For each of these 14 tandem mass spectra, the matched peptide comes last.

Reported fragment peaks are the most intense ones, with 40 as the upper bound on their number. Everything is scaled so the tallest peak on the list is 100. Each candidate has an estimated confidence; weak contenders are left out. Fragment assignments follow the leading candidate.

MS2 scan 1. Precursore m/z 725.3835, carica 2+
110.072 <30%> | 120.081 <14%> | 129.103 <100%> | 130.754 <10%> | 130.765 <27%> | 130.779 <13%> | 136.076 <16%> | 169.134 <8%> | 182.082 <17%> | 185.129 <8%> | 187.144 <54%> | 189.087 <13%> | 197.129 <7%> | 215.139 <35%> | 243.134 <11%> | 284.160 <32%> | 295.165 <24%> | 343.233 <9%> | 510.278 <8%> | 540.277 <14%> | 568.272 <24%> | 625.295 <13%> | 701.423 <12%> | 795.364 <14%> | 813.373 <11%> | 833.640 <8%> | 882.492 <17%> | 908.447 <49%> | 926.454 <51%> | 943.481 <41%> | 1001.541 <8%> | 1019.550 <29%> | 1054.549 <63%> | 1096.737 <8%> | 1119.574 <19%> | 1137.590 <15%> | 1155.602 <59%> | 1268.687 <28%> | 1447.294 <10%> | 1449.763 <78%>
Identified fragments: 110.07 = Imm-H; 136.08 = Imm-Y; 182.08 = y1+; 187.14 = internal-TL-CO; 189.09 = b2+; 197.13 = internal-TL-H2O; 215.14 = internal-TL; 243.13 = internal-LE; 284.16 = b3-H2O+; 295.17 = y2+; 343.23 = internal-LKT; 510.28 = y9++; 540.28 = a5+; 568.27 = b5+; 625.30 = b6+; 795.36 = b8-H2O+; 813.37 = b8+; 882.49 = y8+; 908.45 = b9-H2O+; 926.45 = b9+; 1001.54 = y9-H2O+; 1019.55 = y9+; 1054.55 = b10+; 1137.59 = b11-H2O+; 1155.60 = b11+; 1268.69 = b12+; 1449.76 = p+
Leading candidate: STLEHGTSLKTLY
Chance of being right: 0.99
Error: +0.9 ppm | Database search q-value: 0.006 | Neutral mass: 1448.752 Da

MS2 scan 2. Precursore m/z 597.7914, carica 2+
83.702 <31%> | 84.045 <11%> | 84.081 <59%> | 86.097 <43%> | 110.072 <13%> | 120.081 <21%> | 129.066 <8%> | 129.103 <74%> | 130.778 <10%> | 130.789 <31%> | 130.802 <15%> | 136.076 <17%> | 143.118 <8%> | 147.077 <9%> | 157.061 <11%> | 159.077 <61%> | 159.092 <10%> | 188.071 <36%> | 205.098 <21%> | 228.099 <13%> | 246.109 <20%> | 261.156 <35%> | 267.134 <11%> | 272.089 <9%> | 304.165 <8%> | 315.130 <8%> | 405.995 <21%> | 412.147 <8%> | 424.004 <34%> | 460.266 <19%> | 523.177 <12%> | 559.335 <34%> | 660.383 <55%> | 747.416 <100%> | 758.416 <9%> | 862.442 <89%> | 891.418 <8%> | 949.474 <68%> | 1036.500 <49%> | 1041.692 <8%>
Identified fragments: 159.08 = b2+; 159.09 = Imm-W; 205.10 = y1+; 228.10 = b3-H2O+; 246.11 = b3+; 304.17 = y2+; 315.13 = b4-H2O+; 460.27 = y3+; 559.34 = y4+; 660.38 = y5+; 747.42 = y6+; 862.44 = y7+; 891.42 = b9+; 949.47 = y8+; 1036.50 = y9+
Leading candidate: TGSSDSTVRVW
Chance of being right: 0.99
Error: +0.5 ppm | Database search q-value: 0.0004 | Neutral mass: 1193.568 Da

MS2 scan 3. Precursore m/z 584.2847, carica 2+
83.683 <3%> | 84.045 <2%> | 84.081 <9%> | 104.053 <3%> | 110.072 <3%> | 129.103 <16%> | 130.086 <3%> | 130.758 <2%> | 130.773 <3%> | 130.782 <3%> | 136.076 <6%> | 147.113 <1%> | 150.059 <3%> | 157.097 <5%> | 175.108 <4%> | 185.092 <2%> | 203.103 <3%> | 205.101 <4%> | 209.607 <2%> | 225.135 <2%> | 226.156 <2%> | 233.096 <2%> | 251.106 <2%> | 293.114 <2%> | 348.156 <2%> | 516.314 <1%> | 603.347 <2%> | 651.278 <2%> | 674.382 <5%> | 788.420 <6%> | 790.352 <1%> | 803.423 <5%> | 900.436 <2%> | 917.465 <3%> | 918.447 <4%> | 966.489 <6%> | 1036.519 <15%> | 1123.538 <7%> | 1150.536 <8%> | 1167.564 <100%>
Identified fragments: 84.05 = Imm-E-H2O; 84.08 = Imm-K-NH3; 104.05 = Imm-M; 150.06 = y1+; 205.10 = a2+; 233.10 = b2+; 251.11 = y2+; 651.28 = y5+; 788.42 = b6+; 790.35 = y6-NH3+; 900.44 = b7-NH3+; 917.47 = b7+; 918.45 = y7-NH3+; 1167.56 = p+
Leading candidate: TMKRRDETM
Chance of being right: 0.90
Error: +1.1 ppm | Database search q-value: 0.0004 | Neutral mass: 1166.555 Da

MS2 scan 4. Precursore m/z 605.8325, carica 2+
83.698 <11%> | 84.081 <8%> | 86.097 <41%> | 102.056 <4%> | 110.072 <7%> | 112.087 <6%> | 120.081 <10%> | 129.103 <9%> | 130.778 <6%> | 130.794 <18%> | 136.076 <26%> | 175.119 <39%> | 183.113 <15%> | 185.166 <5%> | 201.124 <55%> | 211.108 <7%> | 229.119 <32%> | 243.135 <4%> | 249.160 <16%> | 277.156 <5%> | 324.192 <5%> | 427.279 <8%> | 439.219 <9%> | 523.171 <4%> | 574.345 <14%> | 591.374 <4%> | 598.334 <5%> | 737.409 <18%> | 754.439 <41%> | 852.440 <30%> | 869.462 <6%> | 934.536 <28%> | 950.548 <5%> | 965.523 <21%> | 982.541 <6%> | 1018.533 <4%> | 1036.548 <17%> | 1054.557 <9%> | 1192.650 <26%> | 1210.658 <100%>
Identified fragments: 86.10 = Imm-L/I; 102.06 = a1+; 112.09 = Imm-R-NH3; 120.08 = Imm-F; 136.08 = Imm-Y; 175.12 = y1+; 201.12 = a2+; 211.11 = b2-H2O+; 229.12 = b2+; 324.19 = b3-H2O+; 427.28 = y3-NH3+; 439.22 = b4-H2O+; 574.35 = y4-NH3+; 591.37 = y4+; 737.41 = y5-NH3+; 754.44 = y5+; 852.44 = y6-NH3+; 869.46 = y6+; 965.52 = y7-NH3+; 982.54 = y7+; 1018.53 = b8-H2O+; 1036.55 = b8+; 1210.66 = p+
Leading candidate: EVLDYFLRR
Chance of being right: 0.99
Error: -0.1 ppm | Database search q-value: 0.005 | Neutral mass: 1209.650 Da

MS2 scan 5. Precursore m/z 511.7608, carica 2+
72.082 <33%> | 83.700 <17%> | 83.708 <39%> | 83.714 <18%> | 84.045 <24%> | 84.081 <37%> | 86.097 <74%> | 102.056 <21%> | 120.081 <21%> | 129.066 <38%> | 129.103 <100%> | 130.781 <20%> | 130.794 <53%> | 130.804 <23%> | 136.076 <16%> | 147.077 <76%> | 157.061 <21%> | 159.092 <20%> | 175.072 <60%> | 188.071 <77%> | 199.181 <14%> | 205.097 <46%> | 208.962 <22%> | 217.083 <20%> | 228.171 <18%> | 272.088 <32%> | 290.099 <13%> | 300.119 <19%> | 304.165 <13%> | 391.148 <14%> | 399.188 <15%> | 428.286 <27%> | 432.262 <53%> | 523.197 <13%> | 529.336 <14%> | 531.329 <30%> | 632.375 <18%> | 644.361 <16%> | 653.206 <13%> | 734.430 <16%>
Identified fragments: 72.08 = Imm-V; 84.08 = Imm-K-NH3; 147.08 = a2+; 157.06 = b2-H2O+; 159.09 = Imm-W; 175.07 = b2+; 205.10 = y1+; 272.09 = b3-H2O+; 290.10 = b3+; 304.17 = y2+; 391.15 = b4+; 428.29 = internal-TVKV; 432.26 = y3+; 531.33 = y4+; 632.38 = y5+
Leading candidate: SSDTTVKVW
Chance of being right: 0.99
Error: -1.0 ppm | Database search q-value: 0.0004 | Neutral mass: 1021.507 Da

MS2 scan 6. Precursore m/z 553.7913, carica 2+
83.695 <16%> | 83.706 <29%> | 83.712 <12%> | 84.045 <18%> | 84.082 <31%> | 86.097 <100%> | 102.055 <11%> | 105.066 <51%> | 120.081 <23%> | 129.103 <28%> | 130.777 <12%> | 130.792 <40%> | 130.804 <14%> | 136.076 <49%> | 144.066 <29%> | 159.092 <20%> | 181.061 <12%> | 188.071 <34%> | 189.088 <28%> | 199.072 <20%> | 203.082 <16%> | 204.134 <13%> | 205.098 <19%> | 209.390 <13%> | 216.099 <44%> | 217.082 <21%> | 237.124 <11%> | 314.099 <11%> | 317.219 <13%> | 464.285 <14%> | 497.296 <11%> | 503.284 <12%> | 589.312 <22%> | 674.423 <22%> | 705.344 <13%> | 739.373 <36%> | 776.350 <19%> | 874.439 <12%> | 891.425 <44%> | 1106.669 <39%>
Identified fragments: 84.08 = Imm-K-NH3; 86.10 = Imm-L/I; 120.08 = Imm-F; 129.10 = y1-H2O+; 189.09 = a2+; 199.07 = b2-H2O+; 204.13 = y2+; 217.08 = b2+; 314.10 = b3-H2O+; 317.22 = y3+; 464.29 = y4+; 674.42 = y6+
Leading candidate: DTDTPLFIGK
Chance of being right: 0.99
Error: +2.3 ppm | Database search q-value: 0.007 | Neutral mass: 1105.568 Da

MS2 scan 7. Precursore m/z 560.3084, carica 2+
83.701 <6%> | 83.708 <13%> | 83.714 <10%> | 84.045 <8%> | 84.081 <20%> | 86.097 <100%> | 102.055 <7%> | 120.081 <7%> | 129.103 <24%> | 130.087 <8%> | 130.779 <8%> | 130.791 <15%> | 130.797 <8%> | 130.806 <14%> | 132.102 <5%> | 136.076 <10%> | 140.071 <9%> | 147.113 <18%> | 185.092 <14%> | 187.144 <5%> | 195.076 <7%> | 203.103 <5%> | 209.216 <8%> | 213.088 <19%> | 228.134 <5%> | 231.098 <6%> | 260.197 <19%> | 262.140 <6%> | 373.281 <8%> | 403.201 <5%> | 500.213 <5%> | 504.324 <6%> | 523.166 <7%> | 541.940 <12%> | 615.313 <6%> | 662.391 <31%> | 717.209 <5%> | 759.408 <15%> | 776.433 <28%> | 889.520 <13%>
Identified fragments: 84.05 = Imm-E-H2O; 84.08 = Imm-K-NH3; 86.10 = Imm-L/I; 102.06 = a1+; 129.10 = y1-H2O+; 130.09 = y1-NH3+; 147.11 = y1+; 203.10 = a2+; 213.09 = b2-H2O+; 228.13 = internal-LN; 231.10 = b2+; 260.20 = y2+; 373.28 = y3+; 403.20 = internal-GTMI; 504.32 = y4+; 662.39 = y6+; 759.41 = y7-NH3+; 776.43 = y7+; 889.52 = y8+
Leading candidate: ETLNGTMILK
Chance of being right: 0.99
Error: +1.5 ppm | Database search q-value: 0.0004 | Neutral mass: 1118.602 Da

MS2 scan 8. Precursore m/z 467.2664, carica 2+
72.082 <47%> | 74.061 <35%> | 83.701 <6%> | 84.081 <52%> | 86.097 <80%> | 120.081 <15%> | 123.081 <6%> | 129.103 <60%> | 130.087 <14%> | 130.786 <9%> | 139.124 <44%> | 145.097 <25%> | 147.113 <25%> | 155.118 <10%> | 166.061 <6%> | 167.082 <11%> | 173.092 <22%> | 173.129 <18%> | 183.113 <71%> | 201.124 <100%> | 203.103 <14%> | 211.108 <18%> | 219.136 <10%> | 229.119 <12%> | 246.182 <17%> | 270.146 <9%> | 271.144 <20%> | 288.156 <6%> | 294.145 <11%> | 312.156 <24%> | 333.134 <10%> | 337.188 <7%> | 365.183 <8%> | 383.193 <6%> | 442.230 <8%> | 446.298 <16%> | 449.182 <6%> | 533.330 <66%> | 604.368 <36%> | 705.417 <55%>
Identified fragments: 72.08 = Imm-V; 74.06 = Imm-T; 84.08 = Imm-K-NH3; 86.10 = Imm-L/I; 129.10 = y1-H2O+; 130.09 = y1-NH3+; 145.10 = internal-TA-CO; 147.11 = y1+; 173.09 = internal-TA; 201.12 = a2+; 211.11 = b2-H2O+; 229.12 = b2+; 246.18 = y2+; 270.15 = internal-SSL-H2O; 288.16 = internal-SSL; 312.16 = b3-H2O+; 383.19 = b4-H2O+; 446.30 = y4+; 533.33 = y5+; 604.37 = y6+; 705.42 = y7+
Leading candidate: EVTASSLVK
Chance of being right: 0.99
Error: +0.4 ppm | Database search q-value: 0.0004 | Neutral mass: 932.518 Da

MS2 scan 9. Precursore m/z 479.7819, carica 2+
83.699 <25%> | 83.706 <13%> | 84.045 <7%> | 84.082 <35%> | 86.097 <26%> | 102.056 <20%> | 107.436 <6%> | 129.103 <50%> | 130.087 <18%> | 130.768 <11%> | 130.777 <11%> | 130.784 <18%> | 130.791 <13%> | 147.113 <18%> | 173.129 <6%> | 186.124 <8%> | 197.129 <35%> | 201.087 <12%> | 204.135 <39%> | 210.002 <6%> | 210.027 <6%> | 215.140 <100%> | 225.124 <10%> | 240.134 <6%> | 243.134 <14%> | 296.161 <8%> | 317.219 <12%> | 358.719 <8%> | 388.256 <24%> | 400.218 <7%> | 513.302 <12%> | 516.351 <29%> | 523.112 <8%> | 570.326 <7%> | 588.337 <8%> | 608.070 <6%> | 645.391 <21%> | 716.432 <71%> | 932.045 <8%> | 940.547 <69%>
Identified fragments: 84.05 = Imm-E-H2O; 84.08 = Imm-K-NH3; 86.10 = Imm-L/I; 102.06 = a1+; 129.10 = y1-H2O+; 130.09 = y1-NH3+; 147.11 = y1+; 186.12 = y2-H2O+; 201.09 = internal-AE; 204.14 = y2+; 215.14 = a2+; 225.12 = b2-H2O+; 243.13 = b2+; 296.16 = b3-H2O+; 317.22 = y3+; 358.72 = y7++; 388.26 = y4+; 400.22 = internal-AEKA; 516.35 = y5+; 645.39 = y6+; 716.43 = y7+
Leading candidate: ELAEKALGK
Chance of being right: 0.99
Error: -0.3 ppm | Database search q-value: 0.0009 | Neutral mass: 957.549 Da

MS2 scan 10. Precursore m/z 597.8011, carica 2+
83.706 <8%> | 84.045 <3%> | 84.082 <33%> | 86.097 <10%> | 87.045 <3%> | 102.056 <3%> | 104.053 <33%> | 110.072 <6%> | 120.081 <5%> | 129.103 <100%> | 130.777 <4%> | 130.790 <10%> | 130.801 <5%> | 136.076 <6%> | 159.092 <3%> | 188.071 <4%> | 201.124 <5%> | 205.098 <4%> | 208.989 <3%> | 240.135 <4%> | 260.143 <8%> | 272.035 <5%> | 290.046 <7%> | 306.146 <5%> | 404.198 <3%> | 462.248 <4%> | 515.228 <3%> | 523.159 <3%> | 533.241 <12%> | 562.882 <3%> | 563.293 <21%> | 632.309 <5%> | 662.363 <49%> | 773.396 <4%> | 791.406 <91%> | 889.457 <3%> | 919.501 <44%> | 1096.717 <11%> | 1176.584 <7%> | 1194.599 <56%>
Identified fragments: 84.05 = Imm-E-H2O; 84.08 = Imm-K-NH3; 102.06 = Imm-E; 104.05 = Imm-M; 159.09 = Imm-W; 201.12 = internal-VT; 205.10 = y1+; 260.14 = internal-MK; 306.15 = y2+; 404.20 = b4+; 462.25 = y3+; 515.23 = b5-H2O+; 533.24 = b5+; 563.29 = y4+; 632.31 = b6+; 662.36 = y5+; 773.40 = y6-H2O+; 791.41 = y6+; 889.46 = b8+; 919.50 = y7+; 1194.60 = p+
Leading candidate: SGMKEVTRTW
Chance of being right: 0.99
Error: +1.1 ppm | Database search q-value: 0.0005 | Neutral mass: 1193.588 Da

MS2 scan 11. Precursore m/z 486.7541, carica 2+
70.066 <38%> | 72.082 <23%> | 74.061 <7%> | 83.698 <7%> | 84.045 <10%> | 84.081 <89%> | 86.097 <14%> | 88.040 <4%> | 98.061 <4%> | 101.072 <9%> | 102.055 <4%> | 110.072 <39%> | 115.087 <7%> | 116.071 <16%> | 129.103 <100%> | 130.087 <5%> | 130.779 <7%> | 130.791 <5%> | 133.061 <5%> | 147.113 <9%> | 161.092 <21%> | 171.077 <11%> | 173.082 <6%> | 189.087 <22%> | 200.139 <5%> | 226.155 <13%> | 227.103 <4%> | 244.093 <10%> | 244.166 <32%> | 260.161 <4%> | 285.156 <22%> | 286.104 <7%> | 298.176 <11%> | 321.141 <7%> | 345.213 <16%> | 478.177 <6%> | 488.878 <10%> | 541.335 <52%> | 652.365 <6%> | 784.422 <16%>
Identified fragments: 70.07 = Imm-P; 72.08 = Imm-V; 74.06 = Imm-T; 84.05 = Imm-Q-NH3; 84.08 = Imm-K-NH3; 88.04 = Imm-D; 101.07 = Imm-Q; 129.10 = y1-H2O+; 130.09 = y1-NH3+; 147.11 = y1+; 161.09 = a2+; 171.08 = b2-H2O+; 189.09 = b2+; 226.16 = y2-H2O+; 244.17 = y2+; 286.10 = b3-H2O+; 298.18 = internal-PVT; 345.21 = y3+; 541.34 = y5+; 652.37 = y6-NH3+; 784.42 = y7+
Leading candidate: STDQPVTPK
Chance of being right: 0.99
Error: +1.3 ppm | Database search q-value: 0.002 | Neutral mass: 971.494 Da

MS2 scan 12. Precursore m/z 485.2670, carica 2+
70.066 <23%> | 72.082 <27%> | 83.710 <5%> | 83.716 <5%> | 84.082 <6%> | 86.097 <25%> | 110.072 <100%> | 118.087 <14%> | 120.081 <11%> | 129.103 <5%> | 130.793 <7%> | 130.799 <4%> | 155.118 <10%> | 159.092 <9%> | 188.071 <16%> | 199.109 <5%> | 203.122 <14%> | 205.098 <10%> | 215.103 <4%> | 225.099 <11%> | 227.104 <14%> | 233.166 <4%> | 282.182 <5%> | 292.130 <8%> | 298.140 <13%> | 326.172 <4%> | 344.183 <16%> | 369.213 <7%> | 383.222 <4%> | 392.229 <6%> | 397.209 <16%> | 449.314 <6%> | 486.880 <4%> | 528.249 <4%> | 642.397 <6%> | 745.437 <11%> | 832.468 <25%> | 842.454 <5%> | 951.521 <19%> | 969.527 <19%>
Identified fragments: 86.10 = Imm-L/I; 110.07 = Imm-H; 159.09 = Imm-W; 205.10 = y1+; 225.10 = b2+; 292.13 = y2+; 383.22 = b7++; 745.44 = y6+; 832.47 = y7+; 969.53 = p+
Leading candidate: HSLRALSW
Chance of being right: 0.99
Error: +0.3 ppm | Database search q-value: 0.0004 | Neutral mass: 968.519 Da

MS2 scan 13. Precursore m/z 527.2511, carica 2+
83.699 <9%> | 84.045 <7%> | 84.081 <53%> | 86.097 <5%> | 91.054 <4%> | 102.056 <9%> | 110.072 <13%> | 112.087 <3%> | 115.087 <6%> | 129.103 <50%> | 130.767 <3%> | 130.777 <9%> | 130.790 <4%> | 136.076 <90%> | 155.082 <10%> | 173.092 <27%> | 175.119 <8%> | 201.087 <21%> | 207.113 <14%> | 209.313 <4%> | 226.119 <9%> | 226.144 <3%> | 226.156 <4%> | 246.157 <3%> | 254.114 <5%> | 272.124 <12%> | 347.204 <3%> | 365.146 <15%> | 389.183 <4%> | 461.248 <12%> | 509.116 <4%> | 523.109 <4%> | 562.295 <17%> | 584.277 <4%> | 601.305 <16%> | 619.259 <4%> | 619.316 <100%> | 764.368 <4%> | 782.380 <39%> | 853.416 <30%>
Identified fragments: 84.05 = Imm-E-H2O; 102.06 = a1+; 112.09 = Imm-R-NH3; 136.08 = Imm-Y; 173.09 = a2+; 175.12 = y1+; 201.09 = b2+; 246.16 = y2+; 254.11 = b3-H2O+; 272.12 = b3+; 347.20 = y3+; 461.25 = y4+; 562.30 = y5+; 601.31 = y6-H2O+; 619.32 = y6+; 764.37 = y7-H2O+; 782.38 = y7+; 853.42 = y8+
Leading candidate: EAAYGTNTAR
Chance of being right: 0.99
Error: -1.0 ppm | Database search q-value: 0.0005 | Neutral mass: 1052.488 Da

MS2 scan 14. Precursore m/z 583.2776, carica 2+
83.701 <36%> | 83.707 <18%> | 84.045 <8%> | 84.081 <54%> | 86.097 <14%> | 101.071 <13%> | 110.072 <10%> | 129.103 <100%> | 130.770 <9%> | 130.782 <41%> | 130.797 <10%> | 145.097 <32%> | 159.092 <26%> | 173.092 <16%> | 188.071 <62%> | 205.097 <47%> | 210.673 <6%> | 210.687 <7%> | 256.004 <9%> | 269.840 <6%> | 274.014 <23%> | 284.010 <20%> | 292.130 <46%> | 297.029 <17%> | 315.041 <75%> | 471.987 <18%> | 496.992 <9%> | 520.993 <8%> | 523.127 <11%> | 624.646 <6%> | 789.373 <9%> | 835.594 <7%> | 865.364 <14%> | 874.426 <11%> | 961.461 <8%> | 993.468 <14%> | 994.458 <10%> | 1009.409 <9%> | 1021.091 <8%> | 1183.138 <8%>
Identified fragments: 84.05 = Imm-Q-NH3; 84.08 = Imm-K-NH3; 101.07 = Imm-Q; 145.10 = a2+; 159.09 = Imm-W; 173.09 = b2+; 205.10 = y1+; 292.13 = y2+; 865.36 = y7+; 874.43 = b8+; 961.46 = b9+; 993.47 = y8+
Leading candidate: TAKKDSDQSW
Chance of being right: 0.90
Error: -0.4 ppm | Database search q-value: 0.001 | Neutral mass: 1164.541 Da

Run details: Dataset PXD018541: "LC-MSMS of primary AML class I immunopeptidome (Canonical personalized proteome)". The sample was sourced from Homo sapiens. About 98 million thawed leukemic blasts were snap-frozen. MHC class I peptides were immunopurified and analysed by label-free LC-MS/MS on a Q Exactive HF, mostly in two technical replicates per sample. The peptides were analyzed without enzymatic digestion. The data come from Q Exactive HF.